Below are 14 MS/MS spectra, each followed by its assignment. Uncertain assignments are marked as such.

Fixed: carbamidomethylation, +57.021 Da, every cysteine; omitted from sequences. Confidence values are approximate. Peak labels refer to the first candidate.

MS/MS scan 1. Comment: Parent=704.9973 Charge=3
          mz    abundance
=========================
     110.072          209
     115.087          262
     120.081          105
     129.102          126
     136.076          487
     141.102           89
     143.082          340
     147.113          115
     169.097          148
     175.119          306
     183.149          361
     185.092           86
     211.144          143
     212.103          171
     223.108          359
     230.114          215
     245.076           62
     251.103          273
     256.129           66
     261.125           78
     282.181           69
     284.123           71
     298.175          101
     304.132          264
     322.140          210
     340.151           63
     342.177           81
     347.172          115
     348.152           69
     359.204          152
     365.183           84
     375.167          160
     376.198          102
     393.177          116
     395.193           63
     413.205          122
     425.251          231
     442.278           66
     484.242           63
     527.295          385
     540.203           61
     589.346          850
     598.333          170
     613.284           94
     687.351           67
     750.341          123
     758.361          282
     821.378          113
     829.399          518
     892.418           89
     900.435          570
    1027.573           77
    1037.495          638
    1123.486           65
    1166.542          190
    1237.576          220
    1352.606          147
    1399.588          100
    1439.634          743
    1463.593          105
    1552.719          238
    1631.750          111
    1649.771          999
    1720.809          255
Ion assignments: 110.072 is imm. H; 115.087 is a2; 136.076 is imm. Y; 141.102 is AP-CO internal; 143.082 is b2; 169.097 is AP internal; 175.119 is y1; 183.149 is PI-CO internal; 185.092 is PS internal; 211.144 is PI internal; 212.103 is b3-H2O; 223.108 is SY-CO internal; 230.114 is b3; 251.103 is SY internal; 256.129 is APS internal; 282.181 is API internal; 298.175 is PIS internal; 304.132 is ASY-H2O internal; 322.140 is ASY internal; 342.177 is y3-NH3; 359.204 is y3; 365.183 is a4; 375.167 is b4-H2O; 393.177 is b4; 413.205 is PISD internal; 484.242 is PISDA internal; 527.295 is y5; 598.333 is y6; 613.284 is PISDAE internal; 758.361 is y7; 829.399 is y8; 900.435 is y9; 1037.495 is y10; 1166.542 is y11; 1237.576 is y12; 1352.606 is y13; 1439.634 is y14; 1552.719 is y15; 1631.750 is y16-H2O; 1649.771 is y16; 1720.809 is y17
Proposed sequence: AASYAPISDAEHAACAPAPSR [99%]
Chemical formula: C89H137N27O31S
Precursor error: +0.3 ppm
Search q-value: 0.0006
Taxon: Spodoptera frugiperda

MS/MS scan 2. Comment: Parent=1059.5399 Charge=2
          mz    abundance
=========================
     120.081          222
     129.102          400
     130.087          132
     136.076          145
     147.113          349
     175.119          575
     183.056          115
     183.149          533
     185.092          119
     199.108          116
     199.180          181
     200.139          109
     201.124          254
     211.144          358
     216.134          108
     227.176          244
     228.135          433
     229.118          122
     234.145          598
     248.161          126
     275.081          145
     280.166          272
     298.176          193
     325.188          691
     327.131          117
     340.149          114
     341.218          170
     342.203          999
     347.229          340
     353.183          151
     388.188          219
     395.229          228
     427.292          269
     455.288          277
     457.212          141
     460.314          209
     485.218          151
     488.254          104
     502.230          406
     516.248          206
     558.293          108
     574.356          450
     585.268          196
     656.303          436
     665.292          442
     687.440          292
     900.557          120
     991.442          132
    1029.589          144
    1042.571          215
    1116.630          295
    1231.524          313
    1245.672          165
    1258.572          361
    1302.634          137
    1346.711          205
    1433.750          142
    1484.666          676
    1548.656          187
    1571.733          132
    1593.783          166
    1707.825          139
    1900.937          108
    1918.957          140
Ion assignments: 129.102 is y1-H2O; 130.087 is y1-NH3; 147.113 is y1; 201.124 is b2; 216.134 is y2-H2O; 234.145 is y2; 280.166 is b3-H2O; 298.176 is b3; 325.188 is PLN internal; 341.218 is INL internal; 347.229 is y3; 460.314 is y4; 485.218 is PLNC internal; 574.356 is y5; 687.440 is y6; 900.557 is y8; 1029.589 is y9; 1116.630 is y10; 1245.672 is y11; 1346.711 is y12; 1433.750 is y13; 1593.783 is y14; 1707.825 is y15; 1900.937 is y17-NH3
Proposed sequence: LSPLNCSTESENVINLISK [99%]
Chemical formula: C89H152N24O33S
Precursor error: -1.0 ppm
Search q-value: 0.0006

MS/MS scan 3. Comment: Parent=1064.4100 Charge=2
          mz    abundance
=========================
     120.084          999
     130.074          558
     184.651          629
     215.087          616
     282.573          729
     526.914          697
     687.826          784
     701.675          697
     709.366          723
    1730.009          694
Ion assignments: no assignments
Proposed sequence: EDRIDDDDEDSDDDYPAK [60%]

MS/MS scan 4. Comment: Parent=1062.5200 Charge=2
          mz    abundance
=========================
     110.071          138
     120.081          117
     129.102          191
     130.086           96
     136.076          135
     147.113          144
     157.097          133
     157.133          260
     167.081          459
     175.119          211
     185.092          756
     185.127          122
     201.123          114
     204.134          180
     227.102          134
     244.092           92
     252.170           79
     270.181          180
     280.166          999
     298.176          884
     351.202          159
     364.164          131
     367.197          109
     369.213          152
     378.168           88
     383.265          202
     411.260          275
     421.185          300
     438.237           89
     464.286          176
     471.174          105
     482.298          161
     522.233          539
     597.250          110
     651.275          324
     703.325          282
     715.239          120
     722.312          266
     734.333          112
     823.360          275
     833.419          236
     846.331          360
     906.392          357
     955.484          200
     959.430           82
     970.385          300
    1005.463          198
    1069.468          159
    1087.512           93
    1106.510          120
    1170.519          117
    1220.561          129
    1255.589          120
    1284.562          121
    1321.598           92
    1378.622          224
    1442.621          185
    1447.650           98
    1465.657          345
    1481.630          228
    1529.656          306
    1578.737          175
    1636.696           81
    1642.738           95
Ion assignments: 129.102 is y1-H2O; 130.086 is y1-NH3; 147.113 is y1; 157.133 is a2; 185.127 is b2; 204.134 is y2; 280.166 is IPS-H2O internal; 298.176 is IPS internal; 351.202 is b4-H2O; 364.164 is y3; 369.213 is b4; 411.260 is IPSI internal; 421.185 is y4; 464.286 is b5-H2O; 482.298 is b5; 522.233 is y5; 651.275 is y6; 722.312 is y7; 823.360 is y8; 906.392 is y9-CH4SO; 1005.463 is y10-CH4SO; 1069.468 is y10; 1106.510 is y11-CH4SO; 1170.519 is y11; 1220.561 is y12-CH4SO; 1284.562 is y12; 1321.598 is y13-CH4SO; 1378.622 is y14-CH4SO; 1442.621 is y14; 1465.657 is y15-CH4SO; 1529.656 is y15; 1578.737 is y16-CH4SO; 1642.738 is y16
Proposed sequence: AIPSILSGTNTVM(+15.99)TAETGCGK [99%]
Chemical formula: C87H150N24O33S2
Precursor error: +0.7 ppm
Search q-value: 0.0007

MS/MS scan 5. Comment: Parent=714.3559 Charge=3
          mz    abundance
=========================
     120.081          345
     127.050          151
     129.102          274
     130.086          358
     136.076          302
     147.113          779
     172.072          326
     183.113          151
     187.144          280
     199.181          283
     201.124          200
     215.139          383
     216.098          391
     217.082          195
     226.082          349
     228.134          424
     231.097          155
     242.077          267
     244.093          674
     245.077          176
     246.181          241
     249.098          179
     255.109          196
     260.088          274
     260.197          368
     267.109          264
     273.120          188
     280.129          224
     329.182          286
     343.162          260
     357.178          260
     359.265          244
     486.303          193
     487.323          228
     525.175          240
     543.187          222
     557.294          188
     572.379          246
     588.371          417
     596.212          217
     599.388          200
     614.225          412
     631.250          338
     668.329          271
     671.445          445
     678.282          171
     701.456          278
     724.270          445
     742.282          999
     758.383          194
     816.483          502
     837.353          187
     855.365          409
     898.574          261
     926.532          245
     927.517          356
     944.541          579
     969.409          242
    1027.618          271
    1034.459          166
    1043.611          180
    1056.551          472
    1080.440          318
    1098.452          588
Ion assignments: 129.102 is y1-H2O; 130.086 is y1-NH3; 147.113 is y1; 187.144 is y3^2+; 215.139 is IT internal; 216.098 is TN internal; 226.082 is NE-H2O internal; 228.134 is IN internal; 244.093 is NE internal; 249.098 is b2-H2O; 260.197 is y2; 267.109 is b2; 329.182 is ITN internal; 343.162 is NEV internal; 357.178 is INE internal; 487.323 is y4; 525.175 is b4-H2O; 543.187 is b4; 588.371 is y5; 596.212 is b5-H2O; 614.225 is b5; 678.282 is b6-CH4SO; 701.456 is y6; 724.270 is b6-H2O; 742.282 is b6; 816.483 is y7; 837.353 is b7-H2O; 855.365 is b7; 926.532 is y8-H2O; 927.517 is y8-NH3; 944.541 is y8; 969.409 is b8; 1034.459 is b9-CH4SO; 1043.611 is y9; 1080.440 is b9-H2O; 1098.452 is b9
Proposed sequence: EHEM(+15.99)AQINEVQDITNIIK [99%]
Chemical formula: C90H149N25O33S
Precursor error: -0.5 ppm
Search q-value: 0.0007
Taxon: Spodoptera frugiperda

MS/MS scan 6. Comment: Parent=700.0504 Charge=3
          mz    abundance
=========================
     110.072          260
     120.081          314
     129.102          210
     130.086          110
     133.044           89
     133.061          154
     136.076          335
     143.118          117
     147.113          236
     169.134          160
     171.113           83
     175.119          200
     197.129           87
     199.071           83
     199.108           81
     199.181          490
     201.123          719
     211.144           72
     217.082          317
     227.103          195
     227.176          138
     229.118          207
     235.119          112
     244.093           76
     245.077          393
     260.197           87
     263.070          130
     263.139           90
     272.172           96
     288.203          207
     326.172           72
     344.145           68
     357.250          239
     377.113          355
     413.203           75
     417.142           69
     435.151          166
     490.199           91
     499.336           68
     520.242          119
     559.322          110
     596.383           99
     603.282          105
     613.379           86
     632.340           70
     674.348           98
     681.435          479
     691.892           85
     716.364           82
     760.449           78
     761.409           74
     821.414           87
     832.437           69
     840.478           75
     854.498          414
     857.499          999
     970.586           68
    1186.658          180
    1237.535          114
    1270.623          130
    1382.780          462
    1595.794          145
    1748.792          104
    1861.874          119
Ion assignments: 120.081 is imm. F; 129.102 is y1-H2O; 130.086 is y1-NH3; 147.113 is y1; 199.181 is a2; 227.176 is b2; 377.113 is NDM(+15.99) internal; 413.203 is PVSE internal; 490.199 is INDM(+15.99) internal; 499.336 is y4; 603.282 is b5; 613.379 is y5; 691.892 is y12^2+; 716.364 is b6; 760.449 is y6; 840.478 is y7-NH3; 857.499 is y7; 970.586 is y8; 1186.658 is y10; 1382.780 is y12
Proposed sequence: IINDM(+15.99)IPVSELPFNVRPK [99%]
Chemical formula: C95H156N24O27S
Precursor error: +0.1 ppm
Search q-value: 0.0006

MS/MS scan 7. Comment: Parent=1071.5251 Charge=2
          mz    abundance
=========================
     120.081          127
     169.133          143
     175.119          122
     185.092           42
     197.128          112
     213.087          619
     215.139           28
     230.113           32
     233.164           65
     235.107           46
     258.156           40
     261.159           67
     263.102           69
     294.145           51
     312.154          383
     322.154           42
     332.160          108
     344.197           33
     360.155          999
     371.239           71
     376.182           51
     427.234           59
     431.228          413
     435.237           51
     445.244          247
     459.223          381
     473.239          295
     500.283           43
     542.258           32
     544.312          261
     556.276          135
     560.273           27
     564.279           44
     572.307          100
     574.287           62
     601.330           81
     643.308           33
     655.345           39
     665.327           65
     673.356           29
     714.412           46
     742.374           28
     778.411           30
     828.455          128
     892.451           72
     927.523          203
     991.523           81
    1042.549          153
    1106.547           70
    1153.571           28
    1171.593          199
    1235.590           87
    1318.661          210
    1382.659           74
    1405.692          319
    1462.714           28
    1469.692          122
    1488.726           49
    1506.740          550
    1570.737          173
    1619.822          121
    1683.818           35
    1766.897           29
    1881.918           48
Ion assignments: 120.081 is imm. F; 169.133 is a2; 175.119 is y1; 197.128 is b2; 258.156 is y2-CH4SO; 294.145 is b3-H2O; 312.154 is b3; 322.154 is y2; 360.155 is PDF internal; 371.239 is y3-CH4SO; 376.182 is DFI internal; 431.228 is a4; 435.237 is y3; 459.223 is b4; 473.239 is PDFI internal; 500.283 is y4-CH4SO; 544.312 is a5; 564.279 is y4; 572.307 is b5; 574.287 is PDFIT internal; 601.330 is y5-CH4SO; 655.345 is b6-H2O; 665.327 is y5; 673.356 is b6; 714.412 is y6-CH4SO; 742.374 is b7-H2O; 778.411 is y6; 828.455 is y7-CH4SO; 892.451 is y7; 927.523 is y8-CH4SO; 991.523 is y8; 1042.549 is y9-CH4SO; 1106.547 is y9; 1171.593 is y10-CH4SO; 1235.590 is y10; 1318.661 is y11-CH4SO; 1382.659 is y11; 1405.692 is y12-CH4SO; 1469.692 is y12; 1506.740 is y13-CH4SO; 1570.737 is y13; 1619.822 is y14-CH4SO; 1683.818 is y14; 1766.897 is y15-CH4SO; 1881.918 is y16-CH4SO
Proposed sequence: VPDFITSFEDVNLTEIM(+15.99)R [99%]
Chemical formula: C95H148N22O32S
Precursor error: +0.3 ppm
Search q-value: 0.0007

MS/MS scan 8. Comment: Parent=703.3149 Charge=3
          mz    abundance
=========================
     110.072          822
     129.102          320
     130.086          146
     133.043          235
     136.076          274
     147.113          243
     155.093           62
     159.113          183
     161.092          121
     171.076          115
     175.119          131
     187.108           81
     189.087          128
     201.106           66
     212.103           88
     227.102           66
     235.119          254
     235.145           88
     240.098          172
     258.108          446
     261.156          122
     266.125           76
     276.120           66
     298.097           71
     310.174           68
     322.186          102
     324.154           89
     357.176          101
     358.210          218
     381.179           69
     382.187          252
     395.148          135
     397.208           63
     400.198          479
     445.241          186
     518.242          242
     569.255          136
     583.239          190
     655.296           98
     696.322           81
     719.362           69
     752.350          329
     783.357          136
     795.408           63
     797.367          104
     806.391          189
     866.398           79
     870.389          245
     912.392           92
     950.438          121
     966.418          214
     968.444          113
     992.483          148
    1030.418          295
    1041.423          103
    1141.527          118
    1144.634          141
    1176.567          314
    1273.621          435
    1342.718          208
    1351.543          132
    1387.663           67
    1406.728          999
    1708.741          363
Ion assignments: 110.072 is imm. H; 129.102 is y1-H2O; 130.086 is y1-NH3; 133.043 is imm. C(cam); 136.076 is imm. Y; 147.113 is y1; 235.145 is a2; 261.156 is y2; 324.154 is PPE internal; 358.210 is y3; 382.187 is b3-H2O; 395.148 is CPH internal; 400.198 is b3; 518.242 is y4; 569.255 is PPESAS internal; 655.296 is y5; 752.350 is y6; 950.438 is b9-H2O; 968.444 is b9; 1041.423 is y8; 1708.741 is y15
Proposed sequence: YVHPPESASVECPHCPNK [99%]
Chemical formula: C90H134N26O29S2
Precursor error: -1.1 ppm
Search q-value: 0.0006
Taxon: Spodoptera frugiperda

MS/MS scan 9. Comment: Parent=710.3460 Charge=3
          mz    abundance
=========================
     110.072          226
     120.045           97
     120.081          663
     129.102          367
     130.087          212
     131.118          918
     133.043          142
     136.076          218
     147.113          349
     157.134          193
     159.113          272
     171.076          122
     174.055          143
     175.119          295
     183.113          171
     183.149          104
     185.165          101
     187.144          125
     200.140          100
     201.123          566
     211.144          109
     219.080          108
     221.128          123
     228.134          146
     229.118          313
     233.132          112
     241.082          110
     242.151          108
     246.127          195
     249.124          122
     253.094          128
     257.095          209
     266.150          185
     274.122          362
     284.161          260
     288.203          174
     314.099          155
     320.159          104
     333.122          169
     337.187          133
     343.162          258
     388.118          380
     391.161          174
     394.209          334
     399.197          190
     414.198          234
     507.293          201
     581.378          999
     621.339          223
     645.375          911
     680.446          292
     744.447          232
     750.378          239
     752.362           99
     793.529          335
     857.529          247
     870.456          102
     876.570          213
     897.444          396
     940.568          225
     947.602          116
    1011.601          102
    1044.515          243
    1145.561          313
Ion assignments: 110.072 is imm. H; 129.102 is y1-H2O; 130.087 is y1-NH3; 147.113 is y1; 241.082 is b2-H2O; 388.118 is b3-H2O; 399.197 is y3; 870.456 is y7
Proposed sequence: EEM(+15.99)ILQEQELMNLLHDK [55%]

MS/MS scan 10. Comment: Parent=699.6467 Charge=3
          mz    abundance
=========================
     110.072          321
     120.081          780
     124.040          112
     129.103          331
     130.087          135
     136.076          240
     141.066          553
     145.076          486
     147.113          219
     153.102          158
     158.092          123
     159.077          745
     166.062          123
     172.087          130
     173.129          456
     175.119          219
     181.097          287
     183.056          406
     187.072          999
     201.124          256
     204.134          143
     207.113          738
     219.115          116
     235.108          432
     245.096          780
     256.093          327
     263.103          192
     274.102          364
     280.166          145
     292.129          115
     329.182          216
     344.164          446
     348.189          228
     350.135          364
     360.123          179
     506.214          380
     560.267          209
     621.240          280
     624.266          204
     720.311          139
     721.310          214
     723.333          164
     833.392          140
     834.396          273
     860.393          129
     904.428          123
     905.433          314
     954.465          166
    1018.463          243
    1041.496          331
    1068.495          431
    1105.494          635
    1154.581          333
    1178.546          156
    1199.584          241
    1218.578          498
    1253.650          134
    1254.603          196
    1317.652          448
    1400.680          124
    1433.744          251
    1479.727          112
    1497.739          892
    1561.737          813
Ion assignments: 110.072 is imm. H; 120.081 is imm. F; 129.103 is y1-H2O; 130.087 is y1-NH3; 147.113 is y1; 159.077 is a2; 187.072 is b2; 204.134 is y2; 256.093 is b3-H2O; 274.102 is b3; 344.164 is PM(+15.99)V internal; 348.189 is y4; 350.135 is SFD internal; 360.123 is DPM(+15.99) internal; 560.267 is y6-CH4SO; 624.266 is y6; 723.333 is y7; 860.393 is y8; 954.465 is y10-CH4SO; 1018.463 is y10; 1041.496 is y11-CH4SO; 1105.494 is y11; 1154.581 is y12-CH4SO; 1218.578 is y12; 1253.650 is y13-CH4SO; 1317.652 is y13; 1400.680 is y14-CH4SO; 1497.739 is y15-CH4SO; 1561.737 is y15
Proposed sequence: GESFDPM(+15.99)VLSGTHVM(+15.99)EGSGK [99%]
Chemical formula: C87H137N23O33S2
Precursor error: -0.4 ppm
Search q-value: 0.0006

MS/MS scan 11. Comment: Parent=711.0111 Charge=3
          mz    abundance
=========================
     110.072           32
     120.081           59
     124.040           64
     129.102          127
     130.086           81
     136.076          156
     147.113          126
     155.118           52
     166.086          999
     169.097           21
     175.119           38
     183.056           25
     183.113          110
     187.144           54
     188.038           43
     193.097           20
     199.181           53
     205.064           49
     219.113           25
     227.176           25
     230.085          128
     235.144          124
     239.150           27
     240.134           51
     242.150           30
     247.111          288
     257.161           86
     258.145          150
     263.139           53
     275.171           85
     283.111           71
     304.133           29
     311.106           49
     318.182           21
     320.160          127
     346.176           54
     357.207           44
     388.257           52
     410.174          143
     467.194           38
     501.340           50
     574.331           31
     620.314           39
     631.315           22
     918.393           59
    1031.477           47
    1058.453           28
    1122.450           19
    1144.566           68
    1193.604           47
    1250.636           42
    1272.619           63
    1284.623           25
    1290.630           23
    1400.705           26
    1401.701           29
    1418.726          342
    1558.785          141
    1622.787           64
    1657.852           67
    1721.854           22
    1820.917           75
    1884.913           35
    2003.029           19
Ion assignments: 120.081 is imm. F; 129.102 is y1-H2O; 130.086 is y1-NH3; 136.076 is imm. Y; 147.113 is y1; 183.113 is b2-CH4SO; 219.113 is a2; 247.111 is b2; 257.161 is y2-H2O; 258.145 is y2-NH3; 275.171 is y2; 304.133 is VGM(+15.99) internal; 320.160 is YVG internal; 346.176 is b3-CH4SO; 388.257 is y3; 410.174 is b3; 467.194 is M(+15.99)YVG internal; 501.340 is y4; 1250.636 is y10; 1400.705 is y12-H2O; 1401.701 is y12-NH3; 1418.726 is y12; 1558.785 is y14-CH4SO; 1622.787 is y14; 1657.852 is y15-CH4SO; 1721.854 is y15; 1820.917 is y16-CH4SO; 1884.913 is y16
Proposed sequence: VM(+15.99)YVGM(+15.99)PASEDRFDILQK [99%]
Chemical formula: C93H147N23O30S2
Precursor error: -0.5 ppm
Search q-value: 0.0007
Taxon: Spodoptera frugiperda

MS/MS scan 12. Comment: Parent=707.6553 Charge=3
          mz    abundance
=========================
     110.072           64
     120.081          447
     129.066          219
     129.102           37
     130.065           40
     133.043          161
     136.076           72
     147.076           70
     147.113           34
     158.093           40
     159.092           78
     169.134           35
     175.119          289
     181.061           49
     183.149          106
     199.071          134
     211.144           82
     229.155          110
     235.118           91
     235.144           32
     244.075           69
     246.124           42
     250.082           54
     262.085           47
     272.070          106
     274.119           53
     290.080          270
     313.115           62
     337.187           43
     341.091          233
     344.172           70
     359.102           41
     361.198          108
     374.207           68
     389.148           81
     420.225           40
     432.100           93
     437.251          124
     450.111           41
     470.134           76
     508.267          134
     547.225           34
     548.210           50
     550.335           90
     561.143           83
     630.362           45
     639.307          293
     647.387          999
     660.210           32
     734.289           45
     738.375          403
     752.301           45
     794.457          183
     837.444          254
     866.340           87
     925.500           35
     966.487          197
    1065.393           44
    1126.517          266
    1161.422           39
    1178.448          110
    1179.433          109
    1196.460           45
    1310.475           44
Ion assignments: 110.072 is imm. H; 120.081 is imm. F; 136.076 is imm. Y; 158.093 is y1-NH3; 159.092 is imm. W; 175.119 is y1; 183.149 is PI-CO internal; 199.071 is b2-NH3; 211.144 is PI internal; 235.118 is PH internal; 274.119 is b5-H2O^2+; 313.115 is b3-H2O; 374.207 is PIY internal; 420.225 is y3-NH3; 437.251 is y3; 547.225 is b5-H2O; 548.210 is b5-NH3; 550.335 is y4; 630.362 is y5-NH3; 647.387 is y5; 734.289 is b6-NH3; 752.301 is PHWTDD internal; 794.457 is y6; 925.500 is y7; 1065.393 is b9-NH3; 1178.448 is b10-H2O; 1179.433 is b10-NH3; 1196.460 is b10; 1310.475 is b11-NH3
Proposed sequence: QSDPHWTDDNMFPIYVR [90%]
Chemical formula: C95H133N25O29S
Precursor error: +0.9 ppm
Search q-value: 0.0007

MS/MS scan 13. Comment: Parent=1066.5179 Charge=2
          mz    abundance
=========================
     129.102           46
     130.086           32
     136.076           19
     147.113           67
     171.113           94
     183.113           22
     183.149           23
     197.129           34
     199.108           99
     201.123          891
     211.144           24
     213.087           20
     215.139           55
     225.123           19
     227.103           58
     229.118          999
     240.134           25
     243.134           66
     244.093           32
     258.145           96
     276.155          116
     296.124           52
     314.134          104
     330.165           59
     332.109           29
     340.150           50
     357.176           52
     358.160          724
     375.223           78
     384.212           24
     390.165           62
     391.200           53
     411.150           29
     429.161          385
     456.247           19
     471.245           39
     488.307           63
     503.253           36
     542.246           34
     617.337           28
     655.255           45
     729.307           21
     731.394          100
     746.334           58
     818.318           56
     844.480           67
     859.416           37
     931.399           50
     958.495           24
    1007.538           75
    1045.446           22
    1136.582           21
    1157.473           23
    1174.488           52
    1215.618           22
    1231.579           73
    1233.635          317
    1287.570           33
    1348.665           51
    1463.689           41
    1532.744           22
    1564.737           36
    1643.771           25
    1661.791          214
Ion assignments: 129.102 is y1-H2O; 130.086 is y1-NH3; 136.076 is imm. Y; 147.113 is y1; 171.113 is PT-CO internal; 183.149 is LP-CO internal; 199.108 is PT internal; 201.123 is a2; 211.144 is LP internal; 213.087 is DP internal; 215.139 is LE-CO internal; 225.123 is LE-H2O internal; 227.103 is PE internal; 229.118 is b2; 243.134 is LE internal; 244.093 is NE internal; 258.145 is y2-H2O; 276.155 is y2; 296.124 is PTD-H2O internal; 314.134 is PTD internal; 330.165 is a3; 332.109 is TDD internal; 340.150 is b3-H2O; 357.176 is LNE internal; 358.160 is b3; 375.223 is y3; 390.165 is PEY internal; 391.200 is YLN internal; 429.161 is PTDD internal; 456.247 is NELV internal; 471.245 is b4; 488.307 is y4; 503.253 is PEYL internal; 655.255 is PTDDPE internal; 731.394 is y6; 746.334 is PEYLNE internal; 844.480 is y7; 1007.538 is y8; 1136.582 is y9; 1215.618 is y10-H2O; 1233.635 is y10; 1348.665 is y11; 1463.689 is y12; 1564.737 is y13; 1643.771 is y14-H2O; 1661.791 is y14
Proposed sequence: DLELPTDDPEYLNELVEK [99%]
Chemical formula: C94H146N20O36
Precursor error: +0.2 ppm
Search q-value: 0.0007
Taxon: Spodoptera frugiperda

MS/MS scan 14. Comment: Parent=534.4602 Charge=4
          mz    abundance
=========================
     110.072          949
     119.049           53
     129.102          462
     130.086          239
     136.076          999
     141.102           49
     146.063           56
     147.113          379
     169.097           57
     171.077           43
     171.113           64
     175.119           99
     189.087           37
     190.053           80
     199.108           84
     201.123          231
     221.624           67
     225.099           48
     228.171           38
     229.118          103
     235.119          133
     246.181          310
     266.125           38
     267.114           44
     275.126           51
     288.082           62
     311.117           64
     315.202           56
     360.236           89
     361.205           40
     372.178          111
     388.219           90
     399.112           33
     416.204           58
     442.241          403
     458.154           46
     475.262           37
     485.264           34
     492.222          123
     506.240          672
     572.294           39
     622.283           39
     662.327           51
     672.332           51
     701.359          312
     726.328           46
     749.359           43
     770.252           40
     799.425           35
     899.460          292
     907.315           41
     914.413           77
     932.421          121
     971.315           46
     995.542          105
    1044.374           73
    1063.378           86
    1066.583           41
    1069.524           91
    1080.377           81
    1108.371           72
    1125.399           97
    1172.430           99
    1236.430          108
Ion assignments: 110.072 is imm. H; 129.102 is y1-H2O; 130.086 is y1-NH3; 136.076 is imm. Y; 146.063 is a1; 147.113 is y1; 228.171 is y2-H2O; 246.181 is y2; 311.117 is b2; 361.205 is y3; 622.283 is y5; 672.332 is y6-CH4SO; 770.252 is b6-CH4SO; 907.315 is b7-CH4SO; 971.315 is b7; 1044.374 is b8-CH4SO; 1080.377 is a8; 1108.371 is b8; 1172.430 is b9-CH4SO; 1236.430 is b9
Proposed sequence: (+42.01)-MHSCM(+15.99)EHHQYNNM(+15.99)DVK [80%]; else (+42.01)-M(+15.99)HSCMEHHQYNNM(+15.99)DVK [15%]
The doubt is over which residue is modified.

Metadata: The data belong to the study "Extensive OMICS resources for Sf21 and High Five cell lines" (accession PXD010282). Species listed for the study: Spodoptera frugiperda and Trichoplusia ni. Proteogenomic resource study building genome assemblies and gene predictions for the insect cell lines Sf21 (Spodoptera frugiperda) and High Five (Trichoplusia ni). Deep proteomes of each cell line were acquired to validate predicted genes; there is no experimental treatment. Protein digestion was performed with trypsin. These are deconvoluted peaks, so an ion of higher charge, the precursor included, can appear at its 1+ m/z.